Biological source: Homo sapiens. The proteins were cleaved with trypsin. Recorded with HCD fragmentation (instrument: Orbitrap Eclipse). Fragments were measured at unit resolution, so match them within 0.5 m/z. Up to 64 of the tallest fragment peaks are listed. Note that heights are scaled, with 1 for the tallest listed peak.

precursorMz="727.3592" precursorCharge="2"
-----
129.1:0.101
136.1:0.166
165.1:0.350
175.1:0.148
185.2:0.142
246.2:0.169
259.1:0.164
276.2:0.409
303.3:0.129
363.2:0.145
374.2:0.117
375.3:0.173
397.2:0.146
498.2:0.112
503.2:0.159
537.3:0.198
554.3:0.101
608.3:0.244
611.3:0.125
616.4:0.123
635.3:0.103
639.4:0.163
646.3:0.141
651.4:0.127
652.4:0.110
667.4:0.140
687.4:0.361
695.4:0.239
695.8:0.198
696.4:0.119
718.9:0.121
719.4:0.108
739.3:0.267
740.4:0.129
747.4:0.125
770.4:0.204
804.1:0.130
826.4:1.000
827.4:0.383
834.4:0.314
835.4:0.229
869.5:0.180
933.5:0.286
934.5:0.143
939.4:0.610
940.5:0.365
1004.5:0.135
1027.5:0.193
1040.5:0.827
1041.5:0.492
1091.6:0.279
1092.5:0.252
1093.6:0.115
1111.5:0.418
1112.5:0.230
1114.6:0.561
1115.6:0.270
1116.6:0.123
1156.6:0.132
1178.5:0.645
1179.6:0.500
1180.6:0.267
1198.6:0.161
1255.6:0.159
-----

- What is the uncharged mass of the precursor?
  Result 1452.704 Da; calc: (m/z − 1.00728) × 2.

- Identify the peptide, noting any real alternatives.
  FQSSAVM[+15.9949]ALQEAR (prob. 99%)

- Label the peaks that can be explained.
  y1 (175.1) | y2 (246.2) | b2-NH3 (259.1) | b2 (276.2) | b3 (363.2) | y3 (375.3) | y4 or b5-H2O (503.2) | y5 (616.4) | y6 (687.4) | a7 (739.3) | y7 (834.4) | y8 (933.5) | y9 (1004.5) | y10 (1091.6) | y11 (1178.5) | y11 iso1 (1179.6)

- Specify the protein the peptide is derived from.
  Histone H3-7 (H3-7, Q5TEC6), residues 85 to 97.

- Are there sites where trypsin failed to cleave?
  Zero missed sites.

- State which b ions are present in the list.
  b2 and b3.